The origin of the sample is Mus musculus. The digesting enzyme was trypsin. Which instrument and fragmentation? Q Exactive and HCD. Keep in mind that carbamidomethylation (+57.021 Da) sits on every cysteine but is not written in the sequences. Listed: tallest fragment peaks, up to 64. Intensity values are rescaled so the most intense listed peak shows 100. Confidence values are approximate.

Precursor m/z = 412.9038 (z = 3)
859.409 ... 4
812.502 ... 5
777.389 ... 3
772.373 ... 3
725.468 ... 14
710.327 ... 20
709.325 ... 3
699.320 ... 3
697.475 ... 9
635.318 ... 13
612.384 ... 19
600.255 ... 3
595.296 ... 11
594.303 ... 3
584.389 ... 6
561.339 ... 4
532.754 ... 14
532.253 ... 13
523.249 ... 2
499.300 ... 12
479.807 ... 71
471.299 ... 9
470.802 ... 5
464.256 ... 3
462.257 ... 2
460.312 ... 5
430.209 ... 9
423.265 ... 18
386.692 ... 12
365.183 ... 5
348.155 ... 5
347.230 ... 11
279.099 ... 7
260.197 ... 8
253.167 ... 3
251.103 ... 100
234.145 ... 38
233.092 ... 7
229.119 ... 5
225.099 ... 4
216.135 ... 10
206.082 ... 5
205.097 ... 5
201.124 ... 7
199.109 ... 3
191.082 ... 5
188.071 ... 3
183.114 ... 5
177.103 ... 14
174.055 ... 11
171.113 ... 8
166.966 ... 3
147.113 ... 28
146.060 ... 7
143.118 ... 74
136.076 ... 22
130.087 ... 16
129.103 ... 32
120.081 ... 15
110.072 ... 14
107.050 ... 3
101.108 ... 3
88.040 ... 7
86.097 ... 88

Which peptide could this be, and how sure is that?
DYIRTQIISK
Certainty: 0.99

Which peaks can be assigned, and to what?
251.103 (a2), 86.097 (L/I immonium), 479.807 (y8++), 234.145 (y2), 129.103 (y1-H2O), 147.113 (y1), 136.076 (Y immonium), 423.265 (y7++), 130.087 (y1-NH3), 499.300 (int(IRTQ)), 347.230 (y3), 216.135 (y2-H2O), 279.099 (b2), 201.124 (int(IS)), 88.040 (a1), 183.114 (int(IS-H2O)), 460.312 (y4), 470.802 (y8-H2O++), 561.339 (y9++), 777.389 (b6), 101.108 (K immonium)